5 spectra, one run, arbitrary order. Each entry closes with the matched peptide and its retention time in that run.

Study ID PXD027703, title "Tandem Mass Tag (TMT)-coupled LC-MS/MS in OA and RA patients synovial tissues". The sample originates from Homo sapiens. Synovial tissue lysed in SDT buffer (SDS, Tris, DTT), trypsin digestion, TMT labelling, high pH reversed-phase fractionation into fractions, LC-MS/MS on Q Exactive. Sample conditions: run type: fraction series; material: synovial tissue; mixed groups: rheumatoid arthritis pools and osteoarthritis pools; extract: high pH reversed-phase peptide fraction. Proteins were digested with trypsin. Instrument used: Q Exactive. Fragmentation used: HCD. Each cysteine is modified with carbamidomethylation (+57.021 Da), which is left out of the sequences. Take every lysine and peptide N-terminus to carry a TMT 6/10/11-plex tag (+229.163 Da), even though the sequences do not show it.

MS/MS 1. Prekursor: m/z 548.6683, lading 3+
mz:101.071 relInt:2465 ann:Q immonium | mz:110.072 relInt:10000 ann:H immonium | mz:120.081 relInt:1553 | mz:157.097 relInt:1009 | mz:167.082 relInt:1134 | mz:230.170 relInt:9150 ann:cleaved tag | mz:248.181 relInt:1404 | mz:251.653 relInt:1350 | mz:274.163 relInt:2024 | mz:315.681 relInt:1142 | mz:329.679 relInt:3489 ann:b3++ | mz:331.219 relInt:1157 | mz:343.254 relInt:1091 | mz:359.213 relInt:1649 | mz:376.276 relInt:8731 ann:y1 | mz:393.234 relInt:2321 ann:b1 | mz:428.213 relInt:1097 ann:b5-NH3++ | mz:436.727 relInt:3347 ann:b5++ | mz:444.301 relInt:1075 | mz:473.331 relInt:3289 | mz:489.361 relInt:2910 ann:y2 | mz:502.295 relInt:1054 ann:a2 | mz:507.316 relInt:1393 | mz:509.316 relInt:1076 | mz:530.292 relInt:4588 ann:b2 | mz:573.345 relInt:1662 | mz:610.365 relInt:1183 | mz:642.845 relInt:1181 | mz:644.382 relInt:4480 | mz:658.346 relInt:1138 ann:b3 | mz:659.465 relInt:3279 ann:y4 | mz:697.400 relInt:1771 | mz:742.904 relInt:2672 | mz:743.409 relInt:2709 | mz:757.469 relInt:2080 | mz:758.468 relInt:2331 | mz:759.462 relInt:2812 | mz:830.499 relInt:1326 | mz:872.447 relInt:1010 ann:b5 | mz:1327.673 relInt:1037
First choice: YHQVDIGLIK
Posterior probability: 0.99
RT (min): 33.9

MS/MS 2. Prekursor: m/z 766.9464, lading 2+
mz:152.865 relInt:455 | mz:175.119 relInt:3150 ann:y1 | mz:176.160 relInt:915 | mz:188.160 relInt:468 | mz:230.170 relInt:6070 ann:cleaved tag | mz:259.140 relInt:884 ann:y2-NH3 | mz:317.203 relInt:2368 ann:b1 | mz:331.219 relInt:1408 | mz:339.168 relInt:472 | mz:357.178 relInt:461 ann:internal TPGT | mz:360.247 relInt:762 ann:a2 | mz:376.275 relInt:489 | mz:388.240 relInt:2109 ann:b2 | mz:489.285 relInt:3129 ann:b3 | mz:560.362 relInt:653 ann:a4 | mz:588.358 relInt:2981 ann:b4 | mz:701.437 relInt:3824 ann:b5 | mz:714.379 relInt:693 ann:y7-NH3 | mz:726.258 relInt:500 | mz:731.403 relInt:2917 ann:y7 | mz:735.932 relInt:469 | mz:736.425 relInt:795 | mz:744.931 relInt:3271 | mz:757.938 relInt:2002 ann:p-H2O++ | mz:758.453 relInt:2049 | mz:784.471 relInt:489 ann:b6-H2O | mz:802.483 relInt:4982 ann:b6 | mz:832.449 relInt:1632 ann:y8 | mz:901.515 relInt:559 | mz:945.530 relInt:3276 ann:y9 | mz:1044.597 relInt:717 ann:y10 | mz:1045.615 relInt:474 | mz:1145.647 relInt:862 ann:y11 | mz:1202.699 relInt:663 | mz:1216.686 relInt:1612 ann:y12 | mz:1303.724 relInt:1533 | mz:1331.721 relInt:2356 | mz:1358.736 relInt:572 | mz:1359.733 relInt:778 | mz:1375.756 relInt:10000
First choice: SATVLTPGTTVTR
Posterior probability: 0.99
RT (min): 24.9

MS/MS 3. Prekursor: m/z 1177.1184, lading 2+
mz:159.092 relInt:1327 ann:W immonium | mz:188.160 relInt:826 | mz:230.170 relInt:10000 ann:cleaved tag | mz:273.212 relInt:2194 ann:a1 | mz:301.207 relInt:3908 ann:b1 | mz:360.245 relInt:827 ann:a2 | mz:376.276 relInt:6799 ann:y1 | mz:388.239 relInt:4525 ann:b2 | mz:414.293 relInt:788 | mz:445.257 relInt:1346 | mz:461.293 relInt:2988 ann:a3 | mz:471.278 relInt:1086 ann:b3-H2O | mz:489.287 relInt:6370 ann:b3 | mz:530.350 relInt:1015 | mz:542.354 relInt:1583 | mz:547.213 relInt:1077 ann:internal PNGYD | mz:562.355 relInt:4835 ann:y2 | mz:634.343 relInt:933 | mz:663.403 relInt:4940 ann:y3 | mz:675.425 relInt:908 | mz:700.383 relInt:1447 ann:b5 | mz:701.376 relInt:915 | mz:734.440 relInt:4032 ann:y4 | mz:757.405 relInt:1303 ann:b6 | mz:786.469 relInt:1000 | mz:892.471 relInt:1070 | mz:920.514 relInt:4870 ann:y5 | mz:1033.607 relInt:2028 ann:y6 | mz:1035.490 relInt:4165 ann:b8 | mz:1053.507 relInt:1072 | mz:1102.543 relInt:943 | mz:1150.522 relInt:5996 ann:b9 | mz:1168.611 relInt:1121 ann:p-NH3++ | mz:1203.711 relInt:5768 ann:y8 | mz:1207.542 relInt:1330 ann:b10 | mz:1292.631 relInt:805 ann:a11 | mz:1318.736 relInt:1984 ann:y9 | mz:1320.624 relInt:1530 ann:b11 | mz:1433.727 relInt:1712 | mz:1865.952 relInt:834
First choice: ASTPNGYDN(+0.98)GIIWATWK
Posterior probability: 0.99
RT (min): 47.4

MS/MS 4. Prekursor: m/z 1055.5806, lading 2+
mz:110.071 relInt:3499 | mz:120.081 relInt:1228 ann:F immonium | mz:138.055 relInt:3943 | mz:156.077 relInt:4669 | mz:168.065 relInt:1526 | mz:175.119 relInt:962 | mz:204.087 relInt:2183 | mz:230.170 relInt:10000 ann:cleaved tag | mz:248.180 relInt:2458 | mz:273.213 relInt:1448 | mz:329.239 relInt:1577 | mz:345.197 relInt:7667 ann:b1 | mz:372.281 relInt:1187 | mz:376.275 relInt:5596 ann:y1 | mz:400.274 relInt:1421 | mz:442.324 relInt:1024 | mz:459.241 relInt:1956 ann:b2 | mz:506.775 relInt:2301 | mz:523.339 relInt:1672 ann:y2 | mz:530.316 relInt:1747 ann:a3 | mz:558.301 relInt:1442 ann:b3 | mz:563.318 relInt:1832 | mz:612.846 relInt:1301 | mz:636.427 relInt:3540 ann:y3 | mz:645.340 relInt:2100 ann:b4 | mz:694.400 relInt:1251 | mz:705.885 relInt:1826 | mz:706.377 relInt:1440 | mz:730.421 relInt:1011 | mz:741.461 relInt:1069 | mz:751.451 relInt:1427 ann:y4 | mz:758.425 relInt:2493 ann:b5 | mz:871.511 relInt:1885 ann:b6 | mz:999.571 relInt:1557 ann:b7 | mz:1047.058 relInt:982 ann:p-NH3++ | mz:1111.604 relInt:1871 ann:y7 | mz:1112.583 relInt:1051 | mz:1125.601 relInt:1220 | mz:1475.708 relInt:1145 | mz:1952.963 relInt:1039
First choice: N(+0.98)NVSLLQSCIDLFK
Posterior probability: 0.98
RT (min): 53.9

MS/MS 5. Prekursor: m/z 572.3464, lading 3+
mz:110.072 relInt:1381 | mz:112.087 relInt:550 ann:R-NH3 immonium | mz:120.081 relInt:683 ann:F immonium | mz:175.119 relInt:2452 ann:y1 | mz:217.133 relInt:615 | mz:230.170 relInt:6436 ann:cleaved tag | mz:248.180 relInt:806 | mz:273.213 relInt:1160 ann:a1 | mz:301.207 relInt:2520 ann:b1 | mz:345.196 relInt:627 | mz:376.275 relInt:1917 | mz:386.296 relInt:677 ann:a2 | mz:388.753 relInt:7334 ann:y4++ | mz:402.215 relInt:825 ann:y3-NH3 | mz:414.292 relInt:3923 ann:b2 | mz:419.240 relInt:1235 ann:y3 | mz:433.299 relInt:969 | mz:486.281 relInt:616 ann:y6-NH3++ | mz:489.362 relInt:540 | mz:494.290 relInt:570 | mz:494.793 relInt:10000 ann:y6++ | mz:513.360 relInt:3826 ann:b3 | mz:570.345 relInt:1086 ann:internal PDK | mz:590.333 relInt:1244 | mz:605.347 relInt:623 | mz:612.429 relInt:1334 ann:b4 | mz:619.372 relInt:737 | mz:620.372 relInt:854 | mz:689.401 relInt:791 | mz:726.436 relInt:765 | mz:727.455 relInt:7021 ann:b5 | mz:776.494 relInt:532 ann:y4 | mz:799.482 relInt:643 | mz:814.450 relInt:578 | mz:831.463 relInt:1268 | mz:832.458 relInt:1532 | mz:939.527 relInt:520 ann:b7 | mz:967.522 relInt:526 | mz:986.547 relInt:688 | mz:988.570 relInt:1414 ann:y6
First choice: ALVVDPDKPFR
Posterior probability: 0.99
RT (min): 34.0